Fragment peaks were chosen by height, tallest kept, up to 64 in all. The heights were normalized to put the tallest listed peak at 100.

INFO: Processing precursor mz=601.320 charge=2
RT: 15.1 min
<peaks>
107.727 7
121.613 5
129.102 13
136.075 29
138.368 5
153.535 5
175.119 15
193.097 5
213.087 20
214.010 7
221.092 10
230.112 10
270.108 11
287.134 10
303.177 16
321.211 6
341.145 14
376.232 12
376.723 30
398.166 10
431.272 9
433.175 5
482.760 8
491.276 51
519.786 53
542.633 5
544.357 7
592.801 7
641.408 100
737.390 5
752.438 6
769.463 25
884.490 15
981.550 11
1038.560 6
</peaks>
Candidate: YGPDQPLKGAR (very strong, 99%)
Mods: none; Molecular formula: C53H84N16O16; Explained intensity: 85%; Taxon: Aspergillus brasiliensis; Neutral mass: 1200.625 Da; Order taken from the database: G9-A10
Identified fragments:
mz,ion
175.119,y1
303.177,y3
431.272,y4
544.357,y5
641.408,y6
321.211,y6++
769.463,y7
884.490,y8
981.550,y9
491.276,y9++
1038.560,y10
519.786,y10++
221.092,b2
433.175,b4
752.438,y7-NH3
376.723,y7-NH3++
482.760,y9-NH3++
193.097,a2
592.801,parent-NH3++
213.087,int. PD
270.108,int. GPD
341.145,int. PDQ
398.166,int. GPDQ
136.075,Imm-Y

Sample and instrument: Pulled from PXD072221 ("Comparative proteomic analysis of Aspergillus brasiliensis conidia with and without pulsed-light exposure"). The sample under study is from Aspergillus brasiliensis CBS 101740. Shotgun proteomics compared Aspergillus brasiliensis conidia exposed to a high-fluence pulsed-light treatment (xenon lamp) with untreated conidia, to assess molecular alterations such as oxidative damage. Four biological replicates per condition, label-free. The sample: strain: CBS 101740; material: conidia; treatment: pulsed light; dose: 1.24 J/cm2. Protein digestion was performed with trypsin. The instrument was Q Exactive HF.